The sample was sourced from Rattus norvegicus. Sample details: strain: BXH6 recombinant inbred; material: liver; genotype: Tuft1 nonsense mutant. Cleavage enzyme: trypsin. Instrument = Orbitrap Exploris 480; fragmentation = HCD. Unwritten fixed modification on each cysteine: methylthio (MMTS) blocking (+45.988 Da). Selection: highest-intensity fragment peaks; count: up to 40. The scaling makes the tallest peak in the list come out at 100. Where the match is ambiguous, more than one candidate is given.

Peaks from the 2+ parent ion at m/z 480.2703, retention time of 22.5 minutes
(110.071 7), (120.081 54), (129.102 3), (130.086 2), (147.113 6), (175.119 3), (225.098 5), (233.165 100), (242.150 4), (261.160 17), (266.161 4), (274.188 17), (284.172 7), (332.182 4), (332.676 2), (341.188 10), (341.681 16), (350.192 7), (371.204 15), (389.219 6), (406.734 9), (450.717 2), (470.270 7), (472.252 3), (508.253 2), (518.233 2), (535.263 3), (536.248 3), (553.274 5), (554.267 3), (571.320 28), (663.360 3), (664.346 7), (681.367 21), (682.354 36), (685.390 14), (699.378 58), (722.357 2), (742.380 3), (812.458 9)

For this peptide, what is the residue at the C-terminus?
K, lysine.

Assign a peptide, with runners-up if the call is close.
FIQTVSHK
Conf.: almost certain, 99%

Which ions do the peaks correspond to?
{"H immonium": 110.071, "F immonium": 120.081, "y1-H2O": 129.102, "y1-NH3": 130.086, "y1": 147.113, "internal SH": 225.098, "a2": 233.165, "internal IQ": 242.150, "b2": 261.160, "y2-H2O": 266.161, "y2": 284.172, "y6-H2O++": 341.188, "y6-NH3++": 341.681, "y6++": 350.192, "y3": 371.204, "b3": 389.219, "y7++": 406.734, "y4": 470.270, "b4-H2O": 472.252, "y5": 571.320, "y6-H2O": 681.367, "y6-NH3": 682.354, "y6": 699.378, "y7": 812.458}

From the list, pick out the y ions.
y1, y2, y3, y4, y5, y6 and y7.